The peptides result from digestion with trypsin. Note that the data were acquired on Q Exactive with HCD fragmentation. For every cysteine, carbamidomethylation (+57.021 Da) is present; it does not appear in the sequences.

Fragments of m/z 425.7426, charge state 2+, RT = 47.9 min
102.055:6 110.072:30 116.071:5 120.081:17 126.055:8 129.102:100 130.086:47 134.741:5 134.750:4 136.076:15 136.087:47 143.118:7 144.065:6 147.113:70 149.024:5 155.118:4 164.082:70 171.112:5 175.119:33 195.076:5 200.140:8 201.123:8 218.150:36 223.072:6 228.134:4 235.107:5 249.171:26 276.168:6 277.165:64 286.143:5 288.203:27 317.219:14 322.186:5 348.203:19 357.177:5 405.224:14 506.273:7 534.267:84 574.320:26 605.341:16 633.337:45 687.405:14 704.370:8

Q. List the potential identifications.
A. [+26.0157]-HLAGEVAK
Certainty: good
Close rivals: nothing close

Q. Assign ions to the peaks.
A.
* 102.055 = immonium E
* 110.072 = immonium H
* 129.102 = y(1)-H2O+
* 130.086 = y(1)-NH3+
* 136.087 = a(1)+
* 143.118 = internal VA-CO
* 147.113 = y(1)+
* 164.082 = b(1)+
* 171.112 = internal VA
* 200.140 = y(2)-H2O+
* 201.123 = y(2)-NH3+
* 218.150 = y(2)+
* 249.171 = a(2)+
* 277.165 = b(2)+
* 317.219 = y(3)+
* 348.203 = b(3)+
* 357.177 = internal AGEV
* 405.224 = b(4)+
* 506.273 = a(5)+
* 534.267 = b(5)+
* 574.320 = y(6)+
* 605.341 = a(6)+
* 633.337 = b(6)+
* 687.405 = y(7)+
* 704.370 = b(7)+

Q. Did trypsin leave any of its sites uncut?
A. It has none.

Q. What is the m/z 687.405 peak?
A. mz=687.405; ion=y(7)+; description=the last 7 residues (LAGEVAK), charge 1+

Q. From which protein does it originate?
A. 26S proteasome non-ATPase regulatory subunit 2 (PSMD2, Q13200), residues 161 to 168.